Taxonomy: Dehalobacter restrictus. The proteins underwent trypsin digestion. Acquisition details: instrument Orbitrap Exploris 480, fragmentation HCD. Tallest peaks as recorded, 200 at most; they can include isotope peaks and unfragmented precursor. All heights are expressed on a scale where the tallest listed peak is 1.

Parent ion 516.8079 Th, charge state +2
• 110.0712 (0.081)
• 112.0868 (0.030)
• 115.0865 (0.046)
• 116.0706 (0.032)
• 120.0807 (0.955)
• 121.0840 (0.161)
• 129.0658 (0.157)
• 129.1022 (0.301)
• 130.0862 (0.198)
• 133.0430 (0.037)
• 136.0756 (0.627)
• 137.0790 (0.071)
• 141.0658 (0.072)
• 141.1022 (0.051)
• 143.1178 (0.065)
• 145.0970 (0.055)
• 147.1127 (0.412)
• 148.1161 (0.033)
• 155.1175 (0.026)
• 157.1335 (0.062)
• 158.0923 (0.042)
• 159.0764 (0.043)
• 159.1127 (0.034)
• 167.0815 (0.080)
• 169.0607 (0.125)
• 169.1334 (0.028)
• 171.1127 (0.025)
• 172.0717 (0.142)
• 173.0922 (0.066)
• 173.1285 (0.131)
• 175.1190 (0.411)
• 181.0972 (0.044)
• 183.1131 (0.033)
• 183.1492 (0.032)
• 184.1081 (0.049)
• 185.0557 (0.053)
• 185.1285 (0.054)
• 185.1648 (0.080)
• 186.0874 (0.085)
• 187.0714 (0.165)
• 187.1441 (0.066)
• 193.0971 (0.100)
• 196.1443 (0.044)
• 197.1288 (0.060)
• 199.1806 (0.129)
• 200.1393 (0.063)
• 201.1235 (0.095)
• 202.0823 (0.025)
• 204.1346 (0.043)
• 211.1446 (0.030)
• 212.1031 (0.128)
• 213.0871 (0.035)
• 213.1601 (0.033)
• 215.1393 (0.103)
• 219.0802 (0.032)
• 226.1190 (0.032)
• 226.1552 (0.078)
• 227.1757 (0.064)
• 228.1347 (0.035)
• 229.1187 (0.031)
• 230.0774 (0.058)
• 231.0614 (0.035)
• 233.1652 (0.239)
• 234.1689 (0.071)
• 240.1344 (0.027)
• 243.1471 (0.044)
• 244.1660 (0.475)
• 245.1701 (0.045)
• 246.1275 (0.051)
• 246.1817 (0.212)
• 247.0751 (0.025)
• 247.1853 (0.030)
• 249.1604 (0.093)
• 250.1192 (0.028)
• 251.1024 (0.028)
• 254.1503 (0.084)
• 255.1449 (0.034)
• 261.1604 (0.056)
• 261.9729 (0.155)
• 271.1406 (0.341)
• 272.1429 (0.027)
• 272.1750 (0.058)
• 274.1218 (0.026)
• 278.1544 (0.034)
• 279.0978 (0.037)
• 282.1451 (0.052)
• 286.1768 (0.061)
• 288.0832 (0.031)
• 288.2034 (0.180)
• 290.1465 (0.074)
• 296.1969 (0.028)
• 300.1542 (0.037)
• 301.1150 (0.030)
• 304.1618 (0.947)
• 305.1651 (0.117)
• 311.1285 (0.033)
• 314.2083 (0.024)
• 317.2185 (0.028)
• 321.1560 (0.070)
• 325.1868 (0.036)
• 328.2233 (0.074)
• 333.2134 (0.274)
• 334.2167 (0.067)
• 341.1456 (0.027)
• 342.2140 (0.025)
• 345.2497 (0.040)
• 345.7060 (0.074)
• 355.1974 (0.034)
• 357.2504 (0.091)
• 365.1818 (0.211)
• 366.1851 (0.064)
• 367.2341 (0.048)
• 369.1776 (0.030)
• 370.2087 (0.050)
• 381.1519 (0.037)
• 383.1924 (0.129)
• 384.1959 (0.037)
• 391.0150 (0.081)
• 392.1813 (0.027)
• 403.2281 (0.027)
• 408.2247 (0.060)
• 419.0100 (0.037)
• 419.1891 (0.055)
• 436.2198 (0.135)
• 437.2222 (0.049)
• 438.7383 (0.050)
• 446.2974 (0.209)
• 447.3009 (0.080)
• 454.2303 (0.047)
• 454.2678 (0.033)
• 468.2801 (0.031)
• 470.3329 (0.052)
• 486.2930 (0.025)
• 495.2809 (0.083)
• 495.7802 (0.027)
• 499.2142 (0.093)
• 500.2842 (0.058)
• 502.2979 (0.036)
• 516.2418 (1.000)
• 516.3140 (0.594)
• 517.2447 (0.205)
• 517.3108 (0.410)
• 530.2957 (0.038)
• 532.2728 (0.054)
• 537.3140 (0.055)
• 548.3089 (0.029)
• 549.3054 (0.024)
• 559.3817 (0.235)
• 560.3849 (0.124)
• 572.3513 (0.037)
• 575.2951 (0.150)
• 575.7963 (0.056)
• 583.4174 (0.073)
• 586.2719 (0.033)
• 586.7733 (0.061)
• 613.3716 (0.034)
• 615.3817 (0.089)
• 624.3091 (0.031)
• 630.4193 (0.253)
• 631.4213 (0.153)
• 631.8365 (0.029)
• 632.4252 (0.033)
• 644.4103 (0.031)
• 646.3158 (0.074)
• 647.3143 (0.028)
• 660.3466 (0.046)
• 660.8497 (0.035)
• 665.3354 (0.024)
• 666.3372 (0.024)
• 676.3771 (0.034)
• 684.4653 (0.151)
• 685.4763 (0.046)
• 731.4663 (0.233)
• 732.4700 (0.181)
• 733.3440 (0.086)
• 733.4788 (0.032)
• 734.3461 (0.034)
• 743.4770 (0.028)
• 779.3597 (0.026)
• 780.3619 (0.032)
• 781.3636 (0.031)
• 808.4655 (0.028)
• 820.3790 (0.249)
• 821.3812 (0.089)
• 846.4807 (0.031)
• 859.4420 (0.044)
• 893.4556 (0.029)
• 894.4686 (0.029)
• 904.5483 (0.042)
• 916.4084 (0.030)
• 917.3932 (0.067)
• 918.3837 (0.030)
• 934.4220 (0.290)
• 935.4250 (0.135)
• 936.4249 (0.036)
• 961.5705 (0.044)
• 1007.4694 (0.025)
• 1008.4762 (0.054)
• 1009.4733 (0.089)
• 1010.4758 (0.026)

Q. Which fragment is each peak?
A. b2 at 129.07 | y1-18 at 129.10 | y1-17 at 130.09 | imm(Y) at 136.08 | imm(Y) isotope at 137.08 | y1 at 147.11 | y1 isotope at 148.12 | a3 at 158.09 | b3 at 186.09 | y2-18 at 226.16 | y2 at 244.17 | y2 isotope at 245.17 | y3 at 357.25 | y4 at 470.33 | y5 at 583.42 | y6 at 684.47 | y8 at 904.55 | y9 at 961.57

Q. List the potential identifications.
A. AGGYTLLLPK
Chance of being right: 99%
Also possible: none in contention
Likely co-fragmented peptide: EGLTAIISVK [z=2] - b2 at 187.07 | y2 at 246.18 | b3 at 300.15 | y3 at 333.21 | y4 at 446.30 | y5 at 559.38 | y6 at 630.42 | y7 at 731.47